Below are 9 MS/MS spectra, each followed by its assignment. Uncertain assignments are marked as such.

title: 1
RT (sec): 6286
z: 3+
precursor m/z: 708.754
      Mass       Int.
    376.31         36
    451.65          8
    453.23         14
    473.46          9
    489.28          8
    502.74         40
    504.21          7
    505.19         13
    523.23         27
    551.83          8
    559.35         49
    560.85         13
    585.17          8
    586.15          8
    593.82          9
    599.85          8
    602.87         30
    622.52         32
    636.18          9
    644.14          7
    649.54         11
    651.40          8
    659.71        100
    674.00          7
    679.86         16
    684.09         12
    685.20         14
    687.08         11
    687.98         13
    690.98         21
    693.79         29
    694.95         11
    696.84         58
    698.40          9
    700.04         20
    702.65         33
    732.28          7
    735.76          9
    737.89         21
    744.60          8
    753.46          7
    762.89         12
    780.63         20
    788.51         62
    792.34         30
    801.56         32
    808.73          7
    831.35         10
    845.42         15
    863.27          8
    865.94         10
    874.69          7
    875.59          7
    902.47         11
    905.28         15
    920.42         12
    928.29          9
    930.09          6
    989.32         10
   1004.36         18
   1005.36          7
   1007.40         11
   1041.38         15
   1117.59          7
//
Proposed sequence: [+229.1629]-TLFSNIVLSGGS[-18.0106]TLFK[+229.1629] - 70%; alternatively [+229.1629]-TLFSNIVLSGGST[-18.0106]LFK[+229.1629] - 15%; alternatively other - 15%
Measured neutral mass: 2123.240 Da
Ions assigned for the first candidate:
y1 376.31
y8 2+ 504.21
y2-H2O 505.19
y2 523.23
b8 2+ 559.35
y9 2+ 560.85
b9-H2O 2+ 593.82
b9 2+ 602.87
b10-H2O 2+ 622.52
y3 636.18
b11 2+ 659.71
precursor-H2O 3+ 702.65
b5 792.34
b14 2+ 801.56
y6-H2O 845.42
y6 863.27
b15-H2O 2+ 865.94
y7-H2O 902.47
b6 905.28
y7 920.42
b7 1004.36
b7 isotope 1005.36
y8 1007.40
b8 1117.59

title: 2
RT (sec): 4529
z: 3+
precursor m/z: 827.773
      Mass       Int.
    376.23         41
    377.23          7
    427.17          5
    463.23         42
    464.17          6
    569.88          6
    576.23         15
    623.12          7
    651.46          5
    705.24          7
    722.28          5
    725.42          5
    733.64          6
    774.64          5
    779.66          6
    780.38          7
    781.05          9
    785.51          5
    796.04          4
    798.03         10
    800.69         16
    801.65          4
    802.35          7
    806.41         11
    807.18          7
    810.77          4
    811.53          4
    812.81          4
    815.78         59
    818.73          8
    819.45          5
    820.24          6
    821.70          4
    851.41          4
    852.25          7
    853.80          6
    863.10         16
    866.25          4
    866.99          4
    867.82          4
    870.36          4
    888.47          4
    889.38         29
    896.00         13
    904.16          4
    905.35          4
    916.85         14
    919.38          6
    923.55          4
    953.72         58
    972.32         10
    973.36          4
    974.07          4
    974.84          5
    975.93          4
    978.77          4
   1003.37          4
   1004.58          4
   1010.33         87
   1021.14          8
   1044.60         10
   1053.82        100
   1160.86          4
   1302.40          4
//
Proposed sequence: [+229.1629]-GIVDQS[-18.0106]QQAYQEAFEISK[+229.1629] - 25%; alternatively [+229.1629]-GIVD[-18.0106]QSQQAYQEAFEISK[+229.1629] - 10%; alternatively other - 65%
Measured neutral mass: 2480.297 Da
Ions assigned for the first candidate:
y1 376.23
y1 isotope 377.23
y2 463.23
y2 isotope 464.17
y3 576.23
y4 705.24
b13-H2O 2+ 806.41
b13 2+ 815.78
y5 852.25
y13 2+ 870.36
b14 2+ 889.38
y6 923.55
b15 2+ 953.72
b16 2+ 1010.33
b17-H2O 2+ 1044.60
b17 2+ 1053.82

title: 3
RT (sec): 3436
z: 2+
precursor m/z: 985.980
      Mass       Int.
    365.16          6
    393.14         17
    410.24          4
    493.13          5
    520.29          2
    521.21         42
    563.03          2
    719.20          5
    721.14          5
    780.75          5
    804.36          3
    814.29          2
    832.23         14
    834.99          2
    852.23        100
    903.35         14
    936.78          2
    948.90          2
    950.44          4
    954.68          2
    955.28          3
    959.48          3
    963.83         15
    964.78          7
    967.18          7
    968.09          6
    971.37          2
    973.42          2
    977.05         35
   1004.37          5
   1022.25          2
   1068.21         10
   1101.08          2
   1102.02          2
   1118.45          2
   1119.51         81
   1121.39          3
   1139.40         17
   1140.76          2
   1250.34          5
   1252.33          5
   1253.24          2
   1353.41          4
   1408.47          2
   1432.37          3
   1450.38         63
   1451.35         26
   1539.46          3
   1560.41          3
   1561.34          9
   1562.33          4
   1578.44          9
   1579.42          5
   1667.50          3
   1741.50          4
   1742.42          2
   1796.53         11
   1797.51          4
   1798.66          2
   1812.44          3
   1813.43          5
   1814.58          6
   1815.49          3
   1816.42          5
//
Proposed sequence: [+229.1629]-YQPTLATDMGTMQER - 99%
PTMs: a TMT 6/10/11-plex tag on the N-terminus
Chemical formula: C80[13C]4H136N21[15N]O28S2
Monoisotopic mass: 1969.9440 Da
Measured neutral mass: 1969.945 Da
Ions assigned:
a1 365.16
b1 393.14
a2 493.13
b2 521.21
y4 563.03
b4 719.20
y6 721.14
y14-H2O 2+ 780.75
a5 804.36
b5-H2O 814.29
b5 832.23
y7 852.23
b6 903.35
y8 967.18
precursor-H2O 2+ 977.05
b7 1004.37
y9 1068.21
b8 1119.51
y10-H2O 1121.39
y10 1139.40
b9 1250.34
y11 1252.33
y11 isotope 1253.24
y12 1353.41
b11 1408.47
y13-H2O 1432.37
y13 1450.38
y13 isotope 1451.35
b12 1539.46
y14-H2O 1560.41
y14-NH3 1561.34
y14-NH3 isotope 1562.33
y14 1578.44
y14 isotope 1579.42
b13 1667.50
b14 1796.53
b14 isotope 1797.51

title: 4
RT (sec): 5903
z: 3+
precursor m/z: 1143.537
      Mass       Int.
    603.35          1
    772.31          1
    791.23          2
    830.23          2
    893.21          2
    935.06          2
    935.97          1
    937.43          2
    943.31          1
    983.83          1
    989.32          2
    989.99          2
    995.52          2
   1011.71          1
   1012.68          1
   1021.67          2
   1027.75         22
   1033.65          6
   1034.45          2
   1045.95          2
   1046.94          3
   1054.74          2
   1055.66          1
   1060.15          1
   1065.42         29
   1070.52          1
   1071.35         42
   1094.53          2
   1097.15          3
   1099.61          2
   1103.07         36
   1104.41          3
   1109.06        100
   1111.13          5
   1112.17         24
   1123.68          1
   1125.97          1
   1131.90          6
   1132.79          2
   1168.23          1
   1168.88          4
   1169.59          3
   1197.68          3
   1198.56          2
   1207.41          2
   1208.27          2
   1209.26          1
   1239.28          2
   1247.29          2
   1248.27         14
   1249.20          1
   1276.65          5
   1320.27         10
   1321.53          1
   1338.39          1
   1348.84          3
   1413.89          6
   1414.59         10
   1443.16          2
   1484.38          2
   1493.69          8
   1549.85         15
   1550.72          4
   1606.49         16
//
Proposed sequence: [+229.1629]-ESESC[+57.0215]DC[+57.0215]LQGFQLTHSLGGGTGSGMGTLLIS - 85%; alternatively other - 15%
PTMs: a TMT 6/10/11-plex tag on the N-terminus, carbamidomethylation on C5 and carbamidomethylation on C7
Chemical formula: C139[13C]4H231N38[15N]O52S3
Monoisotopic mass: 3427.5897 Da
Measured neutral mass: 3427.589 Da
Ions assigned:
b19 2+ 1168.88
y14 1207.41
b25 2+ 1413.89

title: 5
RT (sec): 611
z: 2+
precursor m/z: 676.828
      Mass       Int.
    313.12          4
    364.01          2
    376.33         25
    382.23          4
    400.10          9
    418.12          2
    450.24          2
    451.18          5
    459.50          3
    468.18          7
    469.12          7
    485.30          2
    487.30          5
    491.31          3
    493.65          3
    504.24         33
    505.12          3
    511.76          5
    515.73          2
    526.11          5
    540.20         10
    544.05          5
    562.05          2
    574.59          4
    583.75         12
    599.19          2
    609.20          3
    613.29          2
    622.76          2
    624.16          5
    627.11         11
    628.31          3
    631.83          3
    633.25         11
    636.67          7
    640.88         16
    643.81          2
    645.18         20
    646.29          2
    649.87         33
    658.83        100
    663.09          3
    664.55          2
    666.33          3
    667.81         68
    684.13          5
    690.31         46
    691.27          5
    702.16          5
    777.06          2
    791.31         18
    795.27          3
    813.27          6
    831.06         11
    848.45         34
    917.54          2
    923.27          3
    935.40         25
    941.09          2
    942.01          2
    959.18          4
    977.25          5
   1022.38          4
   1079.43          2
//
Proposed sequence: EGSGSSGTGEQK[+229.1629] - 99%
PTMs: a TMT 6/10/11-plex tag on K12
Chemical formula: C50[13C]4H90N15[15N]O24
Monoisotopic mass: 1351.6418 Da
Measured neutral mass: 1351.641 Da
Ions assigned:
b4-H2O 313.12
y1 376.33
b5-H2O 400.10
y7 2+ 468.18
y2-NH3 487.30
y2 504.24
b6 505.12
y8 2+ 511.76
y9 2+ 540.20
b7-H2O 544.05
y10 2+ 583.75
y3 633.25
b8-H2O 645.18
b8-H2O isotope 646.29
b8 663.09
precursor-H2O 2+ 667.81
y4 690.31
y4 isotope 691.27
b9-H2O 702.16
y5 791.31
y6 848.45
y7 935.40
b11-H2O 959.18
b11 977.25
y8 1022.38

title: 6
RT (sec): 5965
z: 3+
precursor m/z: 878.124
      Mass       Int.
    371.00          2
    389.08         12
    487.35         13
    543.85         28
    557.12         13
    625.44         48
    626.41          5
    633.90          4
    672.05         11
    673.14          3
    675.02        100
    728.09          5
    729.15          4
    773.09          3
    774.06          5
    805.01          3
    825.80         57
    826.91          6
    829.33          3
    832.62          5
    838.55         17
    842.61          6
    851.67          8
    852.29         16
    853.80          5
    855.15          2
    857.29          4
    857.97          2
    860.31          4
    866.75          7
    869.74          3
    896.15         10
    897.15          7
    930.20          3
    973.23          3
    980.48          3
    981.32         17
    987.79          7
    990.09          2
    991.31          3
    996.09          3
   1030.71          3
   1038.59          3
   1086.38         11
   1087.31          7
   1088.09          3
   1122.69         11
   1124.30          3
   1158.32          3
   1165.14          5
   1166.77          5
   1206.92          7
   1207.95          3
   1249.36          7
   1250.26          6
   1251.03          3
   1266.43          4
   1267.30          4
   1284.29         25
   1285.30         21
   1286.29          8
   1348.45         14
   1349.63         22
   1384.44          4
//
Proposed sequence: [+229.1629]-GSITSVQAIYVPADDLTDPAPATT - 90%
PTMs: a TMT 6/10/11-plex tag on the N-terminus
Chemical formula: C113[13C]4H187N26[15N]O41
Monoisotopic mass: 2631.3482 Da
Measured neutral mass: 2631.350 Da
Ions assigned:
y4-H2O 371.00
y4 389.08
b8 2+ or b3 487.35
b9 2+ 543.85
y6 557.12
b10 2+ 625.44
y7 672.05
y7 isotope 673.14
b5 675.02
y8 773.09
b8 973.23
b17 2+ 981.32
b9 1086.38
b9 isotope 1087.31
b20 2+ 1122.69
b10 1249.36
b10 isotope 1250.26
y13 1284.29
y13 isotope 1285.30
b11 1348.45

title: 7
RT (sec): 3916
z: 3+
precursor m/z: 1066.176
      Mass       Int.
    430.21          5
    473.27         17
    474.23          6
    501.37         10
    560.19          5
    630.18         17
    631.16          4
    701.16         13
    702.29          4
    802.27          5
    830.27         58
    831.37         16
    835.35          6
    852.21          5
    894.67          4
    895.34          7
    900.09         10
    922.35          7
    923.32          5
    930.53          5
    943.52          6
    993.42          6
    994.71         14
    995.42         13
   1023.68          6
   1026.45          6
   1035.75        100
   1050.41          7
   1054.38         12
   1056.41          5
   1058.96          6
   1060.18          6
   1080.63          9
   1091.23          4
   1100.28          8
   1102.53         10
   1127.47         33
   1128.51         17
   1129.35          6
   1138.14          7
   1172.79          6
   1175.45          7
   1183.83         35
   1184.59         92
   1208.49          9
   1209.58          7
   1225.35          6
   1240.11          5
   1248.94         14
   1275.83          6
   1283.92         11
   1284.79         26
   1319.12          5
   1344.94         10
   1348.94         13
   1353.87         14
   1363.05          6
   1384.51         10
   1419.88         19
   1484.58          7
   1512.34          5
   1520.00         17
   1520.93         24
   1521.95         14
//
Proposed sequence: [+229.1629]-EAAEAEPAEPSSPAAEAEGASASSTSSPK[+229.1629] and a sodium ion in place of a proton (+21.982 Da), position not fixed by the fragments - 90%
Measured neutral mass: 3195.506 Da
Ions assigned:
b2 430.21
y2 473.27
y2 isotope 474.23
y3 560.19
b4 630.18
b4 isotope 631.16
b5 701.16
b5 isotope 702.29
a6 802.27
b6 830.27
b6 isotope 831.37
y6 835.35
y17 2+ 900.09
y7 922.35
y7 isotope 923.32
y18 2+ 943.52
y8 993.42
b18 2+ 994.71
y20-H2O 2+ 1026.45
y20 2+ 1035.75
b20 2+ 1058.96
y9 1080.63
y21 2+ 1100.28
b21 2+ 1102.53
b9 1127.47
b9 isotope 1128.51
b22 2+ 1138.14
y23 2+ 1183.83
y11 1208.49
y11 isotope 1209.58
y24 2+ 1248.94
y25 2+ 1283.92
b26 2+ 1319.12
y26 2+ 1348.94
y27 2+ 1384.51
y28 2+ 1419.88

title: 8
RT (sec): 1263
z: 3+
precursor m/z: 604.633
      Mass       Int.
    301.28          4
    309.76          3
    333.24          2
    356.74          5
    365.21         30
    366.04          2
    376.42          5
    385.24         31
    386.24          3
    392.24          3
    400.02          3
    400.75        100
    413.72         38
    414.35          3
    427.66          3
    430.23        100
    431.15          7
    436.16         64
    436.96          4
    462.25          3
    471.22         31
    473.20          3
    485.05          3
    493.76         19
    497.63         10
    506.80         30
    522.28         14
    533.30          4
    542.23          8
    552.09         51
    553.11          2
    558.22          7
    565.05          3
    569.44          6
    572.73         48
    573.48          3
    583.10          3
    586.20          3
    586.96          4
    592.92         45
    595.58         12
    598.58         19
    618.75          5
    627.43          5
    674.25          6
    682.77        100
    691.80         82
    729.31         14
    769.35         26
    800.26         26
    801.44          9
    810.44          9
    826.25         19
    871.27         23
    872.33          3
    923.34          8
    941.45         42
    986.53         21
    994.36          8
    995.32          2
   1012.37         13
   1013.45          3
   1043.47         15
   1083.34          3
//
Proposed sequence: [+229.1629]-ENQQAAN[+0.9840]GPNQPSAR - 99%
PTMs: a TMT 6/10/11-plex tag on the N-terminus and deamidation on N7
Chemical formula: C70[13C]4H119N24[15N]O28
Monoisotopic mass: 1810.8761 Da
Measured neutral mass: 1810.877 Da
Ions assigned:
y3 333.24
b4 2+ 365.21
y7 2+ 385.24
y8 2+ 413.72
y4 430.23
y4 isotope 431.15
y9 2+ 471.22
b2 473.20
b7 2+ 493.76
y10-H2O 2+ 497.63
y10 2+ 506.80
b8 2+ 522.28
y11 2+ 542.23
y5 558.22
precursor-H2O 3+ 598.58
b11-H2O 2+ 682.77
b11 2+ 691.80
b4 729.31
y7 769.35
b5 800.26
b5 isotope 801.44
b14-H2O 2+ 810.44
y8 826.25
b6 871.27
b6 isotope 872.33
y9 941.45
b7 986.53
y10 1012.37
y10 isotope 1013.45
b8 1043.47
y11 1083.34

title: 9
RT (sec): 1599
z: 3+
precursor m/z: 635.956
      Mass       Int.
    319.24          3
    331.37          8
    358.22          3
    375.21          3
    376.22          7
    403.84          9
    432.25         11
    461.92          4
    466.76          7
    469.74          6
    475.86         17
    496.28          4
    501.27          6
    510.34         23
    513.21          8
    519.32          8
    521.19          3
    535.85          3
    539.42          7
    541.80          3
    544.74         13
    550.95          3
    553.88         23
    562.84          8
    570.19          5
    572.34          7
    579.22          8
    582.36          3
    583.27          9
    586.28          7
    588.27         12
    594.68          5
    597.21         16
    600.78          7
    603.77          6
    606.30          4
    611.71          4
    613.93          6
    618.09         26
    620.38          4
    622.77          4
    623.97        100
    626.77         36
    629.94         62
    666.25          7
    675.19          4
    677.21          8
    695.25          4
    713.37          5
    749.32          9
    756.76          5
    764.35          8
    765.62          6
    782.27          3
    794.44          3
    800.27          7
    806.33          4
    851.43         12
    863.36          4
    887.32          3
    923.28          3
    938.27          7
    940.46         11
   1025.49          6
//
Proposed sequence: not identified
Measured neutral mass: 1904.846 Da

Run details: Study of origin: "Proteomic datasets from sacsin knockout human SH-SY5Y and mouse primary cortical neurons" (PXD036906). Species sampled: Mus musculus. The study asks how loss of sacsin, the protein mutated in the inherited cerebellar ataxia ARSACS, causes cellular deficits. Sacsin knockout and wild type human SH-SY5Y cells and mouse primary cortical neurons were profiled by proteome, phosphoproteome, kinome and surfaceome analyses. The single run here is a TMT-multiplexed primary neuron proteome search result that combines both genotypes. Digest: trypsin. How were the ions fragmented? By CID. Fragment m/z values are accurate only to about 0.5.